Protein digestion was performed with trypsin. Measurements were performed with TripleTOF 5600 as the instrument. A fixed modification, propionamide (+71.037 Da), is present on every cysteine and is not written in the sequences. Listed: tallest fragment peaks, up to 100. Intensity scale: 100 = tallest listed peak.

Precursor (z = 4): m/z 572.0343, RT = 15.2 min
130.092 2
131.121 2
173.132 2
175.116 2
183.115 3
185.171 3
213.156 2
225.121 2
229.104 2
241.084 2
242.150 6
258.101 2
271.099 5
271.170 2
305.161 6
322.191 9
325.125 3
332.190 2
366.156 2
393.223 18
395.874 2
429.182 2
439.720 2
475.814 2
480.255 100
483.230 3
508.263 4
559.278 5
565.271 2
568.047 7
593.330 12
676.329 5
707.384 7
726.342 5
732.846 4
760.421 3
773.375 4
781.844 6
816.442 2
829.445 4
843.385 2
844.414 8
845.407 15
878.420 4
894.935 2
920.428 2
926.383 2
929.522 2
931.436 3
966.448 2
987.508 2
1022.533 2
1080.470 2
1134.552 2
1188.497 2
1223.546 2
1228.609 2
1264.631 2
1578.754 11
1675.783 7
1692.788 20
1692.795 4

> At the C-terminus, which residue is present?
Arginine (R).

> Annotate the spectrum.
y1	175.116
y2	322.191
y3	393.223
y4	480.255
y5	593.330
y6	707.384
b2	242.150
b7	878.420
b7++	439.720
b10	1264.631
b12++	732.846
b13	1578.754
b14	1692.788
y2-NH3	305.161
b2-NH3	225.121
b9-H2O++	559.278
b14-NH3	1675.783
b15-NH3++	894.935

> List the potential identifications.
LQEEIHQKEEAENNLSAFR
Match confidence: 99%